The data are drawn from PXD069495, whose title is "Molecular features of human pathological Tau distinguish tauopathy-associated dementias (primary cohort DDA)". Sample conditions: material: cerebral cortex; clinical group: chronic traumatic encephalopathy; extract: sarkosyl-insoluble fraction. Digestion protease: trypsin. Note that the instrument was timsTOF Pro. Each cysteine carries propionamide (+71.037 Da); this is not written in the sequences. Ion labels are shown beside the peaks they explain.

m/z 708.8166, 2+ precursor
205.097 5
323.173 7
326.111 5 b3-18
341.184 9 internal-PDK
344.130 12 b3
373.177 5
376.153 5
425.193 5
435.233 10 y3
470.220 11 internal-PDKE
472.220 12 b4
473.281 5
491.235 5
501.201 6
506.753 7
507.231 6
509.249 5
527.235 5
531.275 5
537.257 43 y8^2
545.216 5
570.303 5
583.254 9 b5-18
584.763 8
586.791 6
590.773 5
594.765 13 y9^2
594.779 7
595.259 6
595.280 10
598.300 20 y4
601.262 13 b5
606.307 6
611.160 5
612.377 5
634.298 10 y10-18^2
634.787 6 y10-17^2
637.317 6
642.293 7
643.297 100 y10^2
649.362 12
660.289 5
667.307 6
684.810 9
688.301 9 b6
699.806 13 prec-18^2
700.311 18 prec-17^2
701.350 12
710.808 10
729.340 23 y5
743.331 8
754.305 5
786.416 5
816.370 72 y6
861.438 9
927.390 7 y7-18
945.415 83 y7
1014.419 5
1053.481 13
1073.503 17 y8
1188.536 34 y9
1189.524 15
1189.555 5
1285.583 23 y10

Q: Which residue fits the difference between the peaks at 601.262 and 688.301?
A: Gap: 87.039 | Match: serine (S) | Residue mass: 87.032

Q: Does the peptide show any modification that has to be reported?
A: No modifications to list.

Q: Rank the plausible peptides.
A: MPDKESMYYPR (very high)

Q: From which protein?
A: Ganglioside-induced differentiation-associated protein 1 (GDAP1, Q8TB36), residues 110 to 120.

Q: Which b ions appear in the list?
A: b3, b4, b5 and b6.

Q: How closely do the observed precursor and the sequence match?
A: Expected m/z 708.8180; deviation -1.9 ppm.

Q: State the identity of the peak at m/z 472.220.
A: m/z 472.220 is identified as b4, representing the first 4 residues (MPDK), charge 1+.